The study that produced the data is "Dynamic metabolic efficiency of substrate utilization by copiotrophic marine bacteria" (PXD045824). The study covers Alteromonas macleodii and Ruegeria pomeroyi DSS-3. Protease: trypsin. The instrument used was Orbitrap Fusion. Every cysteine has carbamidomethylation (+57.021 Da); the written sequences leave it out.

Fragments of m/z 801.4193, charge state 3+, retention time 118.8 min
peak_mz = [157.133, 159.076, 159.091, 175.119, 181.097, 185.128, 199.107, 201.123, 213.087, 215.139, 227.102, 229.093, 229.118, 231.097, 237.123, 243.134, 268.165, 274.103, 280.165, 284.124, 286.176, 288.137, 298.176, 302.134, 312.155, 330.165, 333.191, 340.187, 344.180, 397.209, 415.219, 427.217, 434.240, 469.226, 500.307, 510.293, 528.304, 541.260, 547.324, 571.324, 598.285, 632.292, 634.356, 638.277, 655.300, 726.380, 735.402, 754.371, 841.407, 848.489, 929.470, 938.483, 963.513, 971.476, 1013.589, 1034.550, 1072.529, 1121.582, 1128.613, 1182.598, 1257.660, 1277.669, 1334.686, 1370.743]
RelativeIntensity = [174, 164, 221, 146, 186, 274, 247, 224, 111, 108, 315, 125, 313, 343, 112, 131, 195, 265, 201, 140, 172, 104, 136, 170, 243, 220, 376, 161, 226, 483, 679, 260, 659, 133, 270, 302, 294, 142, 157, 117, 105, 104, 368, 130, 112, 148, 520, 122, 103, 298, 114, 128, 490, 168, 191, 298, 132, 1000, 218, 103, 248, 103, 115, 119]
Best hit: LATEIPTVENGGVSADLTSITWK
Estimated probability: 0.99
Modifications: none
Mass error: -0.7 ppm
Bond coverage: 16 of 22
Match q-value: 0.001
Organism: Ruegeria pomeroyi
Neutral mass: 2401.236 Da
Identified fragments: 157.133 is a2; 159.076 is int. SA; 159.091 is W immonium; 181.097 is int. PT-H2O; 185.128 is b2; 199.107 is int. PT; 201.123 is int. TV; 213.087 is int. TE-H2O; 215.139 is int. LT; 229.093 is int. NGG; 229.118 is int. VE; 231.097 is int. TE; 243.134 is int. EI; 268.165 is b3-H2O; 274.103 is int. SAD; 280.165 is int. PTV-H2O; 284.124 is int. ATE-H2O; 286.176 is b3; 298.176 is int. PTV; 302.134 is int. ATE; 312.155 is int. TVE-H2O; 330.165 is int. TVE; 333.191 is y2; 340.187 is int. EIP; 344.180 is int. TEI; 397.209 is b4-H2O; 415.219 is b4; 427.217 is int. PTVE; 434.240 is y3; 500.307 is a5; 510.293 is b5-H2O; 528.304 is b5; 541.260 is int. PTVEN; 547.324 is y4; 598.285 is int. PTVENG; 634.356 is y5; 735.402 is y6; 848.489 is y7; 929.470 is y18-NH3++; 963.513 is y8; 1034.550 is y9; 1121.582 is y10; 1182.598 is b12; 1277.669 is y12; 1334.686 is y13